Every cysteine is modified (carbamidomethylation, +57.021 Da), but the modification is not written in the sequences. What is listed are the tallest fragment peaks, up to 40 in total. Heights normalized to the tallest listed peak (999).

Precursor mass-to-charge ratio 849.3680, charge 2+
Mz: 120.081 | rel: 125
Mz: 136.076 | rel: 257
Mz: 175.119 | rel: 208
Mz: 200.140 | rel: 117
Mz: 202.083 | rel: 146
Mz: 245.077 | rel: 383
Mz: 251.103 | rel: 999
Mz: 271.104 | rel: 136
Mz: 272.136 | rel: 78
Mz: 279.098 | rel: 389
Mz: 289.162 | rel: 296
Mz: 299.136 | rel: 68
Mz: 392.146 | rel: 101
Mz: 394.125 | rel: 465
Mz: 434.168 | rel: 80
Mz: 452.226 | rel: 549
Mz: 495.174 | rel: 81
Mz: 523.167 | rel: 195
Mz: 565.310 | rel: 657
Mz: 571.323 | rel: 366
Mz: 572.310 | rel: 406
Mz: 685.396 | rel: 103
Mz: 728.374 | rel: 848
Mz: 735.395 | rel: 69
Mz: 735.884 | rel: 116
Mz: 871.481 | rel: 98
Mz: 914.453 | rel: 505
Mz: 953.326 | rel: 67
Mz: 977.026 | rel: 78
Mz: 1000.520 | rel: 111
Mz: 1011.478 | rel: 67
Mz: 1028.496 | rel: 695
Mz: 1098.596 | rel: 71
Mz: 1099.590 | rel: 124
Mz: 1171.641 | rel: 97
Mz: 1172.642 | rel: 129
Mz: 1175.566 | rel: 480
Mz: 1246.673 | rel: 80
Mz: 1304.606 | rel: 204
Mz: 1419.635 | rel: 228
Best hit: DYDEFNWYLYNR - near certain, 99%
Mass error: +3.3 ppm | Matched intensity: 77% | Cleavages seen: 10 of 11 | Species: Homo sapiens | Order not shown by the fragments: D1-Y2
Annotated peaks: 251.10 a2; 728.37 y5; 1028.50 y7; 565.31 y4; 452.23 y3; 914.45 y6; 1175.57 y8; 394.13 b3; 279.10 b2; 245.08 int. DE; 289.16 y2; 136.08 immonium Y; 1419.64 y10; 175.12 y1; 1304.61 y9; 523.17 b4; 120.08 immonium F; 392.15 int. DEF; 495.17 a4; 272.14 y2-NH3; 1011.48 y7-NH3; 953.33 b7-NH3

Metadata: The sample originates from Homo sapiens. Peptides were fragmented with HCD.